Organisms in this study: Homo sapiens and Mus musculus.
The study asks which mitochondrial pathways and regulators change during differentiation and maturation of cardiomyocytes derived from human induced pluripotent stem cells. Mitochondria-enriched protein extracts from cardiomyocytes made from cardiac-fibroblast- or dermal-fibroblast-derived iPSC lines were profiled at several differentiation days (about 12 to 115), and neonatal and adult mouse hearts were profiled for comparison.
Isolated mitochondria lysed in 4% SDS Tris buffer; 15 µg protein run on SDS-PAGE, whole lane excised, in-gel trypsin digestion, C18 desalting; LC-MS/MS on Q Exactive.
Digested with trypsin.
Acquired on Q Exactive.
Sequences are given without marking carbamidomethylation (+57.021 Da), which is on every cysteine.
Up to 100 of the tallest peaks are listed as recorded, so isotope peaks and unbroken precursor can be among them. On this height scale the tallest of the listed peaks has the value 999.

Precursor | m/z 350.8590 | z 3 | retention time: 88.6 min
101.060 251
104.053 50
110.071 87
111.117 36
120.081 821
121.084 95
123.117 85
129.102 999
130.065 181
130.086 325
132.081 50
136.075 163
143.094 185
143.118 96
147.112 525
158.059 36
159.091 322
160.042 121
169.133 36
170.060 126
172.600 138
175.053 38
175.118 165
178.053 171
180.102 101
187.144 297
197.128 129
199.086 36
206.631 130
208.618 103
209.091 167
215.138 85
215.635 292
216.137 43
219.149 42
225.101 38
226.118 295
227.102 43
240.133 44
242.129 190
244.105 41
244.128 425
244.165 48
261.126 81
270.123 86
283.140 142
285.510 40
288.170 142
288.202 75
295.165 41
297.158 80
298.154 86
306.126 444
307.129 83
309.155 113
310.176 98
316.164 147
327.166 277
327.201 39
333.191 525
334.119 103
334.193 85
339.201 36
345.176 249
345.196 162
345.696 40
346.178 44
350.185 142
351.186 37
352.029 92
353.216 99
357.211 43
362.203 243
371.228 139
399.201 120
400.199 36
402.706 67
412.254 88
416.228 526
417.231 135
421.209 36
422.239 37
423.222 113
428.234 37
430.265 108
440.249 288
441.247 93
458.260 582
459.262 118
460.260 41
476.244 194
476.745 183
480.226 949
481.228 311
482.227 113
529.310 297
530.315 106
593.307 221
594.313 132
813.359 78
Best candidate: DKTIIM[+15.9949]WK [near certain]
Calculated monoisotopic mass: 1049.5580 Da; Precursor error: -2.6 ppm; Intensity explained: 50%; Protein: Small ribosomal subunit protein RACK1 (RACK1, P63244); Protein's organism: Homo sapiens
Identified fragments: {"104.053": "M immonium", "129.102": "y(1)-H2O", "130.086": "y(1)-NH3", "147.112": "y(1)", "159.091": "W immonium", "226.118": "b(2)-H2O", "227.102": "b(2)-NH3", "244.128": "b(2)", "297.158": "y(4)++", "316.164": "y(2)-NH3", "327.166": "b(3)-H2O", "333.191": "y(2)", "334.193": "y(2) M+1", "345.176": "b(3)", "346.178": "b(3) M+1", "416.228": "y(3)-CH4SO", "417.231": "y(3)-CH4SO M+1", "430.265": "a(4)", "440.249": "b(4)-H2O", "458.260": "b(4)", "459.262": "b(4) M+1", "480.226": "y(3)", "481.228": "y(3) M+1", "482.227": "y(3) M+2", "529.310": "y(4)-CH4SO", "530.315": "y(4)-CH4SO M+1", "593.307": "y(4)", "594.313": "y(4) M+1"}